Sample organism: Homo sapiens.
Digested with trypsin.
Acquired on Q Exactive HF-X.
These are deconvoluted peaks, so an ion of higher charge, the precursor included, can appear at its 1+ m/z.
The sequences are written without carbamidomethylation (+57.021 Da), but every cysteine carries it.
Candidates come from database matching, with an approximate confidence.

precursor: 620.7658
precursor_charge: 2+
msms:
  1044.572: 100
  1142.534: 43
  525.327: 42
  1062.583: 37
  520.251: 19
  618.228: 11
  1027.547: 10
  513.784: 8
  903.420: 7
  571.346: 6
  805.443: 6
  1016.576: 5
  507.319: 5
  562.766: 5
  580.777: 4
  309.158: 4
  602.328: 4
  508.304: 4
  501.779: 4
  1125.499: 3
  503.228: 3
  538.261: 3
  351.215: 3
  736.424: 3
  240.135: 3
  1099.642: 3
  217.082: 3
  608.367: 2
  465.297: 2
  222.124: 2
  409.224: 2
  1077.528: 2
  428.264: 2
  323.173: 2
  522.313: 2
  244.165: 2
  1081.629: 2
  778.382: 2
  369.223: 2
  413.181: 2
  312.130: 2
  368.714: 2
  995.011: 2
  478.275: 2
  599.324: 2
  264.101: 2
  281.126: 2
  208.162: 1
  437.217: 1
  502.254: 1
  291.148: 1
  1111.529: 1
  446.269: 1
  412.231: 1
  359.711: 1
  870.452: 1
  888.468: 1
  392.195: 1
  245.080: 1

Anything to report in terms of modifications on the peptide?
Yes, record cyclisation to pyroglutamate on the N-terminus, phosphorylation on S3 and phosphorylation on T5.

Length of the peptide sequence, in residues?
Residues: 9.

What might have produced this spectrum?
(pyro)-QKS(ph)QT(ph)PPRR [99%]

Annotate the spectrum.
222.12 b(2)-H2O, 240.14 b(2), 309.16 b(3)-H3PO4, 351.22 int(PPR), 368.71 y(6)-H3PO4(2+), 437.22 b(4)-H3PO4, 508.30 y(4)-NH3, 525.33 y(4), 608.37 y(5)-H3PO4, 618.23 b(5)-H3PO4, 736.42 y(6)-H3PO4, 903.42 y(7)-H3PO4

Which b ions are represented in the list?
b2.

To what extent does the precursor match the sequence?
Calculation gives m/z 620.7654, hence an error of +0.6 ppm.

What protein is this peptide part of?
Serine/arginine repetitive matrix protein 2 (SRRM2, Q9UQ35), residues 788 to 796.

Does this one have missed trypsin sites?
2 (after K2 and R8).